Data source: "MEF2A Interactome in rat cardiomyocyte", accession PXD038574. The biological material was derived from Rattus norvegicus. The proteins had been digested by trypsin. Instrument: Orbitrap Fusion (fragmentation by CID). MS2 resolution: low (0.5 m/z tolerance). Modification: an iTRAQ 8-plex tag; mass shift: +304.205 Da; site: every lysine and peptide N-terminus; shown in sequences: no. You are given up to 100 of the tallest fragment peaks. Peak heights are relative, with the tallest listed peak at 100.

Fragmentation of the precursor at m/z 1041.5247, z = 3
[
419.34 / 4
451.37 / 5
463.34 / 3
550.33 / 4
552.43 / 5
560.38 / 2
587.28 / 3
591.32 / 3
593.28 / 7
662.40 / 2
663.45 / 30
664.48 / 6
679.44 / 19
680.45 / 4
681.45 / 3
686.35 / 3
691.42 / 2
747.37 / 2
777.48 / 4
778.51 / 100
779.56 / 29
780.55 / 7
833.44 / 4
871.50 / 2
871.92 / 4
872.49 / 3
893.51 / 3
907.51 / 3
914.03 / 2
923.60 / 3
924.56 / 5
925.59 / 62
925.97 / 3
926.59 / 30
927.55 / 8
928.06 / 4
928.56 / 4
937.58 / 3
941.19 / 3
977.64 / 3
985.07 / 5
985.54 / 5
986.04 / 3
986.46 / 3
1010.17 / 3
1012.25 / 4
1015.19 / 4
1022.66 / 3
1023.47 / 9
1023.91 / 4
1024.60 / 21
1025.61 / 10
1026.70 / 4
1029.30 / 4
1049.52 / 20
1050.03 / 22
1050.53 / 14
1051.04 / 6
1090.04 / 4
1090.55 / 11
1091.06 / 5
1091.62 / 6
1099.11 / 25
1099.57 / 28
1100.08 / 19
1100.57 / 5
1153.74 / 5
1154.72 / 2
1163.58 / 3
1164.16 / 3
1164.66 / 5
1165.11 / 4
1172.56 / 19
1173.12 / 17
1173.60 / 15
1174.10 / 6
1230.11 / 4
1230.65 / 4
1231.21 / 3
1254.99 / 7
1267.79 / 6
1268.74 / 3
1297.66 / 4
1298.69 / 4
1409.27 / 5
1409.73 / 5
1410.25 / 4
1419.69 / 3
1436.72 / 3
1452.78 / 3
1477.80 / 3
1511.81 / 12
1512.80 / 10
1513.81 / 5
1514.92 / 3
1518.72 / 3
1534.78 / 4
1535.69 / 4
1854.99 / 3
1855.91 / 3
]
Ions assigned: b1 (419.34), y1 (451.37), y5^2 (463.34), b2 (550.33), y2 (552.43), b3 (663.45), y4 (778.51), y4 iso1 (779.56), b12^2 (871.50), b5 (907.51), y5 (925.59), b13^2 (928.06), b14^2 (985.07), b6 (1022.66), y6 (1024.60), y6 iso1 (1025.61), b15^2 (1049.52), b16^2 or y16-H2O^2 (1099.11), y7 (1153.74), y7 iso1 (1154.72), b17^2 (1172.56), y18^2 (1230.11), y8 (1267.79), y8 iso1 (1268.74), b8 (1297.66), b8 iso1 (1298.69), y10-H2O (1477.80), b10 (1511.81), b10 iso1 (1512.80), b13 (1854.99), b13 iso1 (1855.91)
Possible identities: {"NMIPFDQM[+15.9949]TIDDLNEVFPETK with an M+1 precursor": 0.75, "NMIPFDQ[+0.9840]M[+15.9949]TIDDLNEVFPETK": 0.10}
A deamidated peptide is hard to tell from a heavier isotope of the unmodified one.
From protein: ATP synthase peripheral stalk subunit d, mitochondrial (Atp5pd, P31399)
Precursor neutral mass: 3121.552 Da (M+1 peak)